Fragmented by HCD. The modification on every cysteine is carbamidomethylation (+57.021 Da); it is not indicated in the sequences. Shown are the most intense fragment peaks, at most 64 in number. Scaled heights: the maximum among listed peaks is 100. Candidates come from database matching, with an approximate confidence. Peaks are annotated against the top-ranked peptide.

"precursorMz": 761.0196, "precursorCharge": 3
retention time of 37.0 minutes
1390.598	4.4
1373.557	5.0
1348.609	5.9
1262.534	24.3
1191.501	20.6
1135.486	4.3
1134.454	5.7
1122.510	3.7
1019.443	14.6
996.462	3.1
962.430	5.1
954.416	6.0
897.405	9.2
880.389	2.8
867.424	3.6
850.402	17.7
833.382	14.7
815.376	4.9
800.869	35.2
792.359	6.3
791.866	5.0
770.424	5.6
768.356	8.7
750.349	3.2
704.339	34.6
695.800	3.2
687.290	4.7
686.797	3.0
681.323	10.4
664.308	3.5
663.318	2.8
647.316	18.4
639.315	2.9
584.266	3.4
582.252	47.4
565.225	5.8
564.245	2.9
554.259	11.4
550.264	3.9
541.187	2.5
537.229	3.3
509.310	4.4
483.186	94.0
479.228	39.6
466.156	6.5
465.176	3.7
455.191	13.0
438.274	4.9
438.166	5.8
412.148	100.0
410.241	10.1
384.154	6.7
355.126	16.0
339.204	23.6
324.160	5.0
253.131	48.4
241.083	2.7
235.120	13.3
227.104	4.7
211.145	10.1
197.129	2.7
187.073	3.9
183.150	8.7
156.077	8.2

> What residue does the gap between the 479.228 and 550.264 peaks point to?
Peak-to-peak difference 71.036; matches alanine (A), residue mass 71.037.

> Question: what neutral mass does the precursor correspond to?
By the relation M = (m/z − 1.00728) × 3, M is 2280.037 Da.

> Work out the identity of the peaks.
156.077 is y1+, 183.150 is int PL-CO, 187.073 is int GE, 197.129 is int VP, 211.145 is int PL, 227.104 is int PE, 235.120 is y2-H2O+, 241.083 is b2+, 253.131 is y2+, 324.160 is y6++, 339.204 is int PLQ, 355.126 is b3+, 384.154 is a4+, 410.241 is int PLQA, 412.148 is b4+, 438.274 is int VPLQ, 455.191 is a5+, 465.176 is b5-H2O+, 466.156 is b5-NH3+, 479.228 is y4+, 483.186 is b5+, 550.264 is y5+, 554.259 is a6+, 564.245 is b6-H2O+, 565.225 is b6-NH3+, 582.252 is b6+, 647.316 is y6+, 663.318 is b7-H2O+, 681.323 is b7+, 686.797 is y14-H2O++, 687.290 is y14-NH3++, 695.800 is y14++, 704.339 is y7+, 791.866 is y16-H2O++, 792.359 is y16-NH3++, 800.869 is y16++, 815.376 is y8-H2O+, 833.382 is y8+, 850.402 is y17++, 962.430 is y9+, 1019.443 is y10+, 1191.501 is y12+, 1262.534 is y13+, 1373.557 is y14-NH3+, 1390.598 is y14+

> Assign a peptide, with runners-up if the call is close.
* [Gln->pyro-Glu]-QENGAVVPLQAGDGEEGPAPEPH [high]

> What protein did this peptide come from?
Proline-rich transmembrane protein 2 (PRRT2, Q7Z6L0), residues 179 to 201.

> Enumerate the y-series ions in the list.
y1, y2, y4, y5, y6, y7, y8, y9, y10, y12, y13, y14, y16 and y17.

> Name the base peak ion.
m/z 412.148 corresponds to b4+, i.e. the first 4 residues (QENG), charge 1+.